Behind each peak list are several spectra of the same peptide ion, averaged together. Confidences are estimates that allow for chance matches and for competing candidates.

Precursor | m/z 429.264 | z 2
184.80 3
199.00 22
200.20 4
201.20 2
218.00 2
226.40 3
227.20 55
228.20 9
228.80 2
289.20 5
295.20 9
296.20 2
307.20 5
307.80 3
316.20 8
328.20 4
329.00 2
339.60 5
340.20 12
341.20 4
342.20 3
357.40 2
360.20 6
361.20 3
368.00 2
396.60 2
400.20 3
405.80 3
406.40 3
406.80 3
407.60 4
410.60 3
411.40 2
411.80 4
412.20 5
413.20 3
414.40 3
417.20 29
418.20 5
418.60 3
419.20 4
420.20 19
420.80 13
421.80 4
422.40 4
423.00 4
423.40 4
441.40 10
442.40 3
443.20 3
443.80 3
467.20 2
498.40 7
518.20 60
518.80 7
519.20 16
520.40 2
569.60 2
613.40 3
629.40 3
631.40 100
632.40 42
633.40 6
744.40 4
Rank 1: ILITGANR
Match probability: 99%
Calculated mass: 856.5131 Da | Explained intensity: 65% | Residues the ladder does not order: N7-R8
What each peak is:
m/z 227.20: b2
m/z 289.20: y2
m/z 316.20: y6²⁺
m/z 340.20: b3
m/z 360.20: y3
m/z 400.20: y4-NH3
m/z 417.20: y4
m/z 418.20: y4 M+1
m/z 420.20: precursor-H2O²⁺
m/z 423.40: b4-H2O
m/z 441.40: b4
m/z 442.40: b4 M+1
m/z 498.40: b5
m/z 518.20: y5
m/z 613.40: y6-H2O
m/z 631.40: y6
m/z 632.40: y6 M+1
m/z 744.40: y7

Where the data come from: The specimen is from Danio rerio. Fragmentation method: CID. Expect fragment mass errors of up to 0.5 m/z.